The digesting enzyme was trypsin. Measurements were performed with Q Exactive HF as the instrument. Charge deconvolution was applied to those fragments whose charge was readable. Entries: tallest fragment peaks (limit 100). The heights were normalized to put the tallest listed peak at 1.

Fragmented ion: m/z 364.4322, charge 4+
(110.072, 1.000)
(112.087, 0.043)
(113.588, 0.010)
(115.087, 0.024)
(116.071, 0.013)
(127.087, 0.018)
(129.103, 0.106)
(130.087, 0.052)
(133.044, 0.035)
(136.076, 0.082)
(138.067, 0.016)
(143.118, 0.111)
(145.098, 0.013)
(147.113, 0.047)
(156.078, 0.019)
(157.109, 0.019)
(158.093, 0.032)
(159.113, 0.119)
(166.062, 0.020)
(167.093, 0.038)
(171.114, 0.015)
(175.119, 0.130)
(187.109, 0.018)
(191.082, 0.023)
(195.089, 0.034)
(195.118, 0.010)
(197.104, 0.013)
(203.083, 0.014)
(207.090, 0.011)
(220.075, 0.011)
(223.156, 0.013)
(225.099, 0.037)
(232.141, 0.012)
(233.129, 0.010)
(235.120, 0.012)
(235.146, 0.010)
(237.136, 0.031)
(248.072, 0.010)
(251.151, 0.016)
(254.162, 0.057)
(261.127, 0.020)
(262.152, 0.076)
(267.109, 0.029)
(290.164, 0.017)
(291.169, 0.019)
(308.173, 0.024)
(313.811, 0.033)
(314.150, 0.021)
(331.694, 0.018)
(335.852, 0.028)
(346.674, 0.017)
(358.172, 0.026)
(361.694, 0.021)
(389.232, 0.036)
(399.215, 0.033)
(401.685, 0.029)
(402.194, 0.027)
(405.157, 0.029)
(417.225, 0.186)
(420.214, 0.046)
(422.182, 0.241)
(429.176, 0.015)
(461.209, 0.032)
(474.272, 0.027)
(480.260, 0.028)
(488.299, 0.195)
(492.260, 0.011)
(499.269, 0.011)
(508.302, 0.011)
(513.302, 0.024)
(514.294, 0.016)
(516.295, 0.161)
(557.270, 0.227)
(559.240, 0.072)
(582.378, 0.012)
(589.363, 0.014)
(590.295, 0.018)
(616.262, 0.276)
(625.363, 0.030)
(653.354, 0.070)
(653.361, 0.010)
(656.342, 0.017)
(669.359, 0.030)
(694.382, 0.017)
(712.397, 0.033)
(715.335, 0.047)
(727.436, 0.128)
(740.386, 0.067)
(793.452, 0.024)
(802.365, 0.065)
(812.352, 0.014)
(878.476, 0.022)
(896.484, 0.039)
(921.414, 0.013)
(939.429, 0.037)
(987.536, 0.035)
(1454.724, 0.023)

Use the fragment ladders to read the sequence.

The precursor has m/z 364.4322 and charge 4+, which gives a neutral mass of 1453.700 Da.

y series, C-terminal end first, starting from the mass of water plus a proton (19.018):
y1 175.119: +156.101 = R
y2 262.152: +87.033 = S
y3 422.182: +160.030 = C(+57.02)
y4 559.240: +137.058 = H
y5 616.262: +57.022 = G
y6 715.335: +99.073 = V
y7 802.365: +87.030 = S
y8 939.429: +137.064 = H
Gap from the last y ion to MH+: 515.28 = residues left unassigned

b ladder from the N-terminus, baseline proton = 1.007:
b2 254.162: +253.155 = a gap that fits P + R (order open)
b3 417.225: +163.063 = Y
b4 516.295: +99.070 = V
b5 653.354: +137.059 = H
b6 740.386: +87.032 = S
b(n) 896.484: +156.098 = a gap that fits R, or G + V (order open)

Putting the steps together: [253.155 Da]YVHSVGHC(cam)SR. This is not a full sequence.

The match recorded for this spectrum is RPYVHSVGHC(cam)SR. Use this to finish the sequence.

RP weighs 253.154, for the gap of 253.155.
The peptide's calculated mass is 1453.700 Da.

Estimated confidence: 99%
Peak assignments: 110.072 imm(H); 112.087 imm(R-NH3); 133.044 imm(C(cam)); 136.076 imm(Y); 157.109 y1-H2O; 158.093 y1-NH3; 159.113 int. SV-CO; 167.093 int. GH-CO; 175.119 y1; 187.109 int. SV; 195.089 int. GH; 197.104 int. HS-CO; 203.083 y3-NH3++; 207.090 int. HS-H2O; 220.075 int. C(cam)S-CO; 225.099 int. HS; 237.136 b2-NH3; 248.072 int. C(cam)S; 254.162 b2; 262.152 y2; 313.811 y8+++; 358.172 y6++; 361.694 b6-H2O++; 389.232 a3; 399.215 b3-H2O; 401.685 y7++; 405.157 y3-NH3; 417.225 b3; 422.182 y3; 461.209 y8-H2O++; 488.299 a4; 499.269 b4-NH3; 516.295 b4; 559.240 y4; 616.262 y5; 625.363 a5; 653.354 b5; 715.335 y6; 740.386 b6; 802.365 y7; 896.484 b8; 921.414 y8-H2O; 939.429 y8